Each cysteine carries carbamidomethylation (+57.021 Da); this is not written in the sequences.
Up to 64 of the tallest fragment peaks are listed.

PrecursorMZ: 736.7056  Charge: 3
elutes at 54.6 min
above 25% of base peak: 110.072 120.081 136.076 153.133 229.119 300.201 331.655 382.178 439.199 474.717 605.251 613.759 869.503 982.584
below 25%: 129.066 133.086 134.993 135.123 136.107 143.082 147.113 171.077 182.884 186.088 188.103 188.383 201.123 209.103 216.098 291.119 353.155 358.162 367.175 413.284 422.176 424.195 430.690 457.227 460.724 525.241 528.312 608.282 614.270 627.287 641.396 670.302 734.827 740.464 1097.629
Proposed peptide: NTHATTHNAYDLEVIDIFK(+6) (high, 99%)
Molecular formula: C92[13C]6H148N26O32 | Monoisotopic mass: 2207.0954 Da | Precursor mass error: -0.2 ppm | Explained intensity: 81% | Bonds covered: 16 of 18 | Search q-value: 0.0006 | Protein: Poly [ADP-ribose] polymerase 1 (Parp1, P11103) | Location: 819-837 | Protein's organism: Mus musculus | Precursor neutral mass: 2207.095 Da | Order taken from the database: N1-T2, T6-H7
Explained peaks:
110.07	imm H
120.08	imm F
135.12	y_1-H2O
136.08	imm Y
136.11	y_1-NH3
153.13	y_1
186.09	int(NA)
188.10	a_2
201.12	int(DL-CO)
209.10	int(HA)
216.10	b_2
229.12	int(DL)
300.20	y_2
353.16	b_3
358.16	int(DLE)
382.18	b_7++
413.28	y_3
424.20	b_4
430.69	b_8-NH3++
439.20	b_8++
457.23	int(DLEV)
474.72	b_9++
525.24	b_5
528.31	y_4
605.25	b_11-NH3++
608.28	b_6-H2O
613.76	b_11++
641.40	y_5
670.30	b_12++
734.83	b_13++
740.46	y_6
869.50	y_7
982.58	y_8
1097.63	y_9

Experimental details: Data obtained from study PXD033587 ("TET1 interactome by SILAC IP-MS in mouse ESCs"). Taxonomy: Mus musculus. The sample: material: embryonic stem cells; silac mix: Tet1 FLAG IP (light) vs empty vector IP (heavy). Peptides were produced with trypsin as the protease. MS2 spectra: HCD, acquired on LTQ Orbitrap Velos.